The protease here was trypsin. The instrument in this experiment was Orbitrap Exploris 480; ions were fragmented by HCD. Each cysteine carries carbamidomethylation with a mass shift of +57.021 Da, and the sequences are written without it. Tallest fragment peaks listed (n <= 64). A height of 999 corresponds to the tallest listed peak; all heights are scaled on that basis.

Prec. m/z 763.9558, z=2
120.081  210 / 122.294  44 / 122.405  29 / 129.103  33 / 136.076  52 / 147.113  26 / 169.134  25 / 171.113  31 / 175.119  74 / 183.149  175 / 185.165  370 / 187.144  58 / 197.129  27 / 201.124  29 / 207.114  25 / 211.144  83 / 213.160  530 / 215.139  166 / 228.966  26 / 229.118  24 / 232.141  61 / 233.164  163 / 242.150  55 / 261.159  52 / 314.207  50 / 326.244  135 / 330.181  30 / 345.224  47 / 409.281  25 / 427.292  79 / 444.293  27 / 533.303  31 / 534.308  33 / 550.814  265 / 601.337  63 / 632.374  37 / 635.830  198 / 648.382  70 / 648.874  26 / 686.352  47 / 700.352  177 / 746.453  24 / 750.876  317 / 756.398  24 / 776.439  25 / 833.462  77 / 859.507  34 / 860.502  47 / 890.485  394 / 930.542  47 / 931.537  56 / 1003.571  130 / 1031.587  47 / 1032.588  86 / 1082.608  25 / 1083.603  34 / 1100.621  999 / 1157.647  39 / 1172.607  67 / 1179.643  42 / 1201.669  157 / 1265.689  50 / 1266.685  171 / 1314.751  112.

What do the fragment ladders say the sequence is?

Neutral precursor mass: 1525.897 Da, from m/z 763.9558 at charge 2+.

The y series is read from the C-terminus and starts from water plus a proton (19.018):
y1 175.119: +156.101 = R
y2 232.141: +57.022 = G
y3 345.224: +113.083 = L/I
y4 444.293: +99.069 = V
y6 648.382: +204.089 = a gap (could be F + G, in either order)
y7 776.439: +128.057 = Q
y8 833.462: +57.023 = G
y9 890.485: +57.023 = G
y10 1003.571: +113.086 = L/I
y11 1100.621: +97.050 = P
y12 1201.669: +101.048 = T
y13 1314.751: +113.082 = L/I
Between the last y ion and the whole peptide (MH+): 212.15 = a gap (could be L/I + V, in either order)

b ladder as read from the N-terminus, with a proton (1.007) as the base:
b2 213.160: +212.153 = a gap (could be L/I + V, in either order)
b3 326.244: +113.084 = L/I
b4 427.292: +101.048 = T

These singly charged ions give only part of the sequence: <212.153>LTPLGGQ<204.089>VLGR. Read L as L or I.

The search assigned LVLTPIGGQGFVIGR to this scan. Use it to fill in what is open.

212.153 Da is LV, whose residues add up to 212.152.
204.089 Da is GF, whose residues add up to 204.090.
Peptide mass: 1525.898 Da (calculated).

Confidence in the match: confident, 99%
Peak labels:
  120.081 imm F
  171.113 int IG
  175.119 y1
  183.149 int PI-28
  185.165 a2
  187.144 int LT-28
  197.129 int LT-18
  211.144 int PI
  213.160 b2
  215.139 int LT
  232.141 y2
  314.207 int VLT
  326.244 b3
  345.224 y3
  409.281 b4-18
  427.292 b4
  444.293 y4
  550.814 y11^2
  601.337 y12^2
  648.382 y6
  648.874 y13-18^2
  776.439 y7
  833.462 y8
  890.485 y9
  1003.571 y10
  1100.621 y11
  1201.669 y12
  1314.751 y13